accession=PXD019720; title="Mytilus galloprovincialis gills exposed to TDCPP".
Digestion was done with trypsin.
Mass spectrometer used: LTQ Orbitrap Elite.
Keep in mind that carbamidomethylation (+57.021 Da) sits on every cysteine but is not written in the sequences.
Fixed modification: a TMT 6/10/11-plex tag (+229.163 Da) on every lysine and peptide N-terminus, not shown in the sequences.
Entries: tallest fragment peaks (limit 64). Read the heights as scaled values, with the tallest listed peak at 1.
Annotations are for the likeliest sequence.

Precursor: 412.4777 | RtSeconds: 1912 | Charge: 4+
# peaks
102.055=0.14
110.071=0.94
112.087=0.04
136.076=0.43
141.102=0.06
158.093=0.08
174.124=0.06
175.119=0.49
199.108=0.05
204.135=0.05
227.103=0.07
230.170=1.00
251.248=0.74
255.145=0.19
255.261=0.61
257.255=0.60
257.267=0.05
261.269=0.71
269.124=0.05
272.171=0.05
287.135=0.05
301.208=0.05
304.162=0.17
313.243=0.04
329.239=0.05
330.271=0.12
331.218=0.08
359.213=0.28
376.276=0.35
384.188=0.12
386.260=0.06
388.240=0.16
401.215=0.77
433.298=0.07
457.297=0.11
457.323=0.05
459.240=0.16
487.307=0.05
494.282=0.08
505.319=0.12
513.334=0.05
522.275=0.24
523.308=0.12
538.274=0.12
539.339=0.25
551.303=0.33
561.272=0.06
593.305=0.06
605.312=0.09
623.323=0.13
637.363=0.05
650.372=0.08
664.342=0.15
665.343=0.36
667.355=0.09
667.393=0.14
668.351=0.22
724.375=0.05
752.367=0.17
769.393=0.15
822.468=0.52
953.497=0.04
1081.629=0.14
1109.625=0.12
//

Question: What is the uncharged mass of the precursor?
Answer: 1645.882 Da = 4 × (m/z − 1.00728).

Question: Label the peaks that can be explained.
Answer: y1 +R (175.119) | y2 +E (304.162) | y3 +P (401.215) | y4 +H (538.274) | b1 +E (359.213) | b2 +Y (522.275) | b3 +T (623.323) | b4 +E (752.367) | b5 +K (1109.625) | y1-NH3 (158.093) | y2-NH3 (287.135) | y3-NH3 (384.188) | b3-H2O (605.312) | a1 (331.218) | a2 (494.282) | a4 (724.375) | a5 (1081.629) | immonium E (102.055) | immonium H (110.071) | immonium R-NH3 (112.087) | immonium Y (136.076) | cleaved tag (230.170)

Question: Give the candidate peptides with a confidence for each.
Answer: EYTEKHPER
Confidence: 0.99

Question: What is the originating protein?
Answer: Uncharacterized protein (MGAL_10B032242, A0A8B6H2U4), residues 182 to 190.

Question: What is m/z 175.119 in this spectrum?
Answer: The identity of the m/z 175.119 peak is y1: the last residue (R), charge 1+.